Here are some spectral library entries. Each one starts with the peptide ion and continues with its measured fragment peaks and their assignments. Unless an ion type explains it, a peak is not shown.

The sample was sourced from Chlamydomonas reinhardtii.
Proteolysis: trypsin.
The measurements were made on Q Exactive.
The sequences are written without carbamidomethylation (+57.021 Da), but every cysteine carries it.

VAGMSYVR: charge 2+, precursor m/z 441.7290
437.258 18 y3
524.280 17 y4
712.346 100 y6
783.378 14 y7
Est. probability: 0.99

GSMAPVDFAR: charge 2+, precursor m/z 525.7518
347.134 2 b4
376.194 3 y3-NH3
393.229 6 y3
508.248 2 y4
607.318 4 y5
704.372 100 y6
775.409 29 y7
Est. probability: 0.90